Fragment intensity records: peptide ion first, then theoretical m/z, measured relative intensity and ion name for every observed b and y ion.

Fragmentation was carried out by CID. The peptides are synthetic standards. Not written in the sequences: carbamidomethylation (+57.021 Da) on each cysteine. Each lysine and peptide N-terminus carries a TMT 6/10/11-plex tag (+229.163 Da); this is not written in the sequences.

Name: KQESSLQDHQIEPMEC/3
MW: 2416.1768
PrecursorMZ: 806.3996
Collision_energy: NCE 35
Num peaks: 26
308.091 1 y2+
358.247 3 b2++
422.768 1 b3++
439.132 1 y3+
509.800 1 b5++
536.184 19 y4+
587.428 1 b1+
630.372 2 b7++
665.227 3 y5+
687.885 13 b8++
743.819 1 y12++
756.415 13 b9++
778.311 2 y6+
787.335 2 y13++
820.444 11 b10++
844.529 1 b3+
876.986 26 b11++
906.370 2 y7+
915.885 1 y15++
941.507 100 b12++
990.034 2 b13++
1043.428 2 y8+
1055.554 10 b14++
1120.075 17 b15++
1131.677 2 b6+
1374.763 3 b8+

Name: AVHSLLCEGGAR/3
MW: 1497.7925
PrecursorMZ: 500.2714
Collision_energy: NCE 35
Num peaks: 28
175.119 2 y1+
269.171 31 b3++
301.207 3 b1+
312.687 69 b4++
325.140 9 y6++
360.199 100 y4+
369.229 61 b5++
381.682 7 y7++
400.276 17 b2+
425.771 69 b6++
438.224 3 y8++
481.740 10 y9++
489.242 32 y5+
505.786 3 b7++
537.335 24 b3+
550.269 2 y10++
570.308 26 b8++
598.818 2 b9++
599.803 4 y11++
624.367 7 b4+
627.329 5 b10++
649.272 78 y6+
662.848 5 b11++
737.451 5 b5+
762.356 54 y7+
850.535 5 b6+
875.440 9 y8+
962.472 7 y9+

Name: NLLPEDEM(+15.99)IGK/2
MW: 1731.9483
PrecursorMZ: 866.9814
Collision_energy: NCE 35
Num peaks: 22
344.213 20 b1+
376.276 6 y1+
433.297 10 y2+
457.297 47 b2+
546.381 5 y3+
570.381 100 b3+
582.294 2 y8++
638.836 1 y9++
667.434 2 b4+
693.417 6 y4+
796.477 10 b5+
822.459 35 y5+
911.504 40 b6+
937.486 6 y6+
1040.546 7 b7+
1066.529 2 y7+
1163.582 86 y8+
1187.582 3 b8+
1276.666 14 y9+
1300.666 5 b9+
1357.687 3 b10+
1389.750 4 y10+

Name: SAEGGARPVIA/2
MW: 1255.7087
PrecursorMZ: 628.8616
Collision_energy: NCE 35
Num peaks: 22
203.139 2 y2+
317.202 19 b1+
342.214 5 y7++
388.239 16 b2+
399.260 11 y4+
429.735 98 b7++
435.246 1 y9++
470.764 16 y10++
478.262 6 b8++
517.282 65 b3+
527.796 60 b9++
555.361 7 y5+
574.303 13 b4+
584.338 100 b10++
631.325 7 b5+
683.420 6 y7+
702.362 24 b6+
740.441 76 y8+
858.463 19 b7+
869.484 23 y9+
940.521 26 y10+
1054.584 3 b9+

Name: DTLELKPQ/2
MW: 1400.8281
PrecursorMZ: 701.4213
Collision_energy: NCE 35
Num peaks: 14
244.129 1 y2+
345.197 9 b1+
446.245 5 b2+
559.329 6 b3+
579.860 100 b6++
601.387 9 y3+
628.387 6 b7++
688.371 11 b4+
714.471 8 y4+
801.456 9 b5+
843.514 6 y5+
956.598 4 y6+
1057.646 6 y7+
1158.714 3 b6+